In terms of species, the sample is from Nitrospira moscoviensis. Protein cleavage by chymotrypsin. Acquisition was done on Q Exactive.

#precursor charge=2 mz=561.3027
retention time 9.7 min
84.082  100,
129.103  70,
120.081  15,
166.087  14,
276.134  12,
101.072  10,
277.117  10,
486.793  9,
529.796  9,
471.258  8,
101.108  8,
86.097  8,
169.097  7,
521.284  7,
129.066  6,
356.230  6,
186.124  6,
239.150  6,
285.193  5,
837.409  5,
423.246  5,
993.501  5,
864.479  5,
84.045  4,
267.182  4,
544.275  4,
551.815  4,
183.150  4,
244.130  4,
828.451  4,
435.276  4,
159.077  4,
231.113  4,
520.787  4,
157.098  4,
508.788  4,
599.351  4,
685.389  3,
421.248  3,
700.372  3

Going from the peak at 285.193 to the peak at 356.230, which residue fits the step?
A residue mass of 71.037, that of alanine (A), matches the observed gap of 71.037.

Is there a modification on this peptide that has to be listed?
No modifications to list.

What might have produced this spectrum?
KGVADKTGAQF, probability 0.99

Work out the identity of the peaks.
166.09	y1+
837.41	y8+
993.50	y10+
186.12	b2+
285.19	b3+
356.23	b4+
471.26	b5+
599.35	b6+
828.45	b9+
276.13	y2-H2O+
277.12	y2-NH3+
169.10	b2-NH3+
267.18	b3-H2O+
101.11	a1+
84.05	imm. Q-NH3
84.08	imm. K-NH3
101.07	imm. Q
120.08	imm. F

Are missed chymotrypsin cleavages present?
Count: 0.

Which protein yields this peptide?
Small ribosomal subunit protein bS6 (rpsF, A0A0K2G8Z5), residues 27 to 37.